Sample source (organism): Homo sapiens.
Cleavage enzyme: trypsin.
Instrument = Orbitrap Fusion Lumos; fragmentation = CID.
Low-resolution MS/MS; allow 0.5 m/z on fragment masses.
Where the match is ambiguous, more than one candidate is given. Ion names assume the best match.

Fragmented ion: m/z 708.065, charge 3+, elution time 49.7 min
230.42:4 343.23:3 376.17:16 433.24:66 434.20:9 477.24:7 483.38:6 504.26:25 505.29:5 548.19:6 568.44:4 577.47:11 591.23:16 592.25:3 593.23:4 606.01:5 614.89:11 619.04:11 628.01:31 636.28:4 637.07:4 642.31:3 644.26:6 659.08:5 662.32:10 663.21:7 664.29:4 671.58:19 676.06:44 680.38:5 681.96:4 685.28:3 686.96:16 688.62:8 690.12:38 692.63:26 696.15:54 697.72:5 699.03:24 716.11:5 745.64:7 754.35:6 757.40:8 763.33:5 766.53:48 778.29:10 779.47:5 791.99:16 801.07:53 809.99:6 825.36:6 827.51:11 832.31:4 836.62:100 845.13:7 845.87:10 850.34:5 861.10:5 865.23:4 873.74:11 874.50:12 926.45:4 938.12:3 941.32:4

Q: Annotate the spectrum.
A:
376.17 y1+ +K(tmt)
433.24 y2+ +G
504.26 y3+ +A
591.23 y4+ +S
763.33 y6+ +AT
850.34 y7+ +S
754.35 b5+
926.45 b7+ +AT
680.38 b12++
766.53 b14++ +AT
809.99 b15++ +S
845.87 b16++ +A
577.47 b10-H2O++
628.01 b11-H2O++
671.58 b12-H2O++
801.07 b15-H2O++
836.62 b16-H2O++
434.20 y2+ isotope
505.29 y3+ isotope
592.25 y4+ isotope

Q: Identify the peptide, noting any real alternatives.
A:
1. (tmt)-QPSLVATGSTTSATSAGK(tmt), 99%

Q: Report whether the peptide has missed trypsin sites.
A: It has none.

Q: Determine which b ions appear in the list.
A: b5, b7, b12, b14, b15 and b16.